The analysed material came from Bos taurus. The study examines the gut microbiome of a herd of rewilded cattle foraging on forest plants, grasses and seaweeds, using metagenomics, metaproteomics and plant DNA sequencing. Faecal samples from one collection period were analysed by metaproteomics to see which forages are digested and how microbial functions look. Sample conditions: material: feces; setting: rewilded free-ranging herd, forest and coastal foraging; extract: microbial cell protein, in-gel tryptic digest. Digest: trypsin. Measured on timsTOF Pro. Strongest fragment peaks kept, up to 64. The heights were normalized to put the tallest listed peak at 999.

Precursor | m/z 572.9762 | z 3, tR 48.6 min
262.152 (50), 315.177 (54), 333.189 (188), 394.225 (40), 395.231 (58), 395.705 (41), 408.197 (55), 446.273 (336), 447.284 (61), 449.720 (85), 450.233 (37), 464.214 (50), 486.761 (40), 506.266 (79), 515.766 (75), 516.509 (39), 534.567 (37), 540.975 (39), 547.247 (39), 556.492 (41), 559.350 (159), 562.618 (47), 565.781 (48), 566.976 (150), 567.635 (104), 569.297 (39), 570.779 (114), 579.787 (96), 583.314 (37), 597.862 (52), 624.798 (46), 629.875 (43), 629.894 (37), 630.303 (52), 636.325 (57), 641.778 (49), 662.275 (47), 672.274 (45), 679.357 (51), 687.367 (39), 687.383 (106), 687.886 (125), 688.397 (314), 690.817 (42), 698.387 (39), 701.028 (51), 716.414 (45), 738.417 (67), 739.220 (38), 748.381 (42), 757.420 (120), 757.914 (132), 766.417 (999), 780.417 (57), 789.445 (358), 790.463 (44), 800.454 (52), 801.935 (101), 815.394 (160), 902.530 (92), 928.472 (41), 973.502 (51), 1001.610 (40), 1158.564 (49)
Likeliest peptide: (cam)-GAGTDEKVLTEIIASR 75%
Marked peaks:
262.152: y2
315.177: y3-H2O
333.189: y3
395.231: y7^2+
408.197: b8^2+
446.273: y4
506.266: b10-H2O^2+
559.350: y5
566.976: precursor-H2O^3+
570.779: b11-H2O^2+
579.787: b11^2+
629.875: y11^2+
636.325: b12^2+
687.383: y12^2+
687.886: y12^2+ 13C
688.397: y6
757.420: y14-H2O^2+
757.914: y14-NH3^2+
766.417: y14^2+
789.445: y7
801.935: y15^2+
815.394: b8
902.530: y8
928.472: b9
1001.610: y9
1158.564: b11